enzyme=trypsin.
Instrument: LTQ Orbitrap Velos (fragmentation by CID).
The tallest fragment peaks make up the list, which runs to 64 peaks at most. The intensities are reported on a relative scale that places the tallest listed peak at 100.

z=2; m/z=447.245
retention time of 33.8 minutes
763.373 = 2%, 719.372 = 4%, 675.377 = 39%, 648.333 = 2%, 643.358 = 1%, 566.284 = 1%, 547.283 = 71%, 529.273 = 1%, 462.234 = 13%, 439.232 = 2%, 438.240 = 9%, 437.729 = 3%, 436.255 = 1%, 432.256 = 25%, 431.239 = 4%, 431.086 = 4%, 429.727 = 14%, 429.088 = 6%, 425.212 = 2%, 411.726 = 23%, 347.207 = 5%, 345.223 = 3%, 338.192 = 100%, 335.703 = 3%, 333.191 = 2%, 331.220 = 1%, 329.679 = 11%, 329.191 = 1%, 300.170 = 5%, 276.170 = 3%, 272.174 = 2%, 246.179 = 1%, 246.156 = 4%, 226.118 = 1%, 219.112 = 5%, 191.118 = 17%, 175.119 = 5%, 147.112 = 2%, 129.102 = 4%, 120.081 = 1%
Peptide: AFKDSVAR
Confidence: almost certain
Chemical formula: C39H64N12O12
Cleavages seen: 7 of 7
Order taken from the database: none
Explained peaks: [(338.19, "y6(2+)"), (547.28, "y5"), (675.38, "y6"), (432.26, "y4"), (411.73, "y7(2+)"), (191.12, "a2"), (462.23, "b4"), (329.68, "y6-NH3(2+)"), (438.24, "prec-H2O(2+)"), (219.11, "b2"), (175.12, "y1"), (347.21, "b3"), (246.16, "y2"), (719.37, "b7"), (345.22, "y3"), (276.17, "internal FK"), (648.33, "b6"), (120.08, "imm F"), (529.27, "y5-H2O")]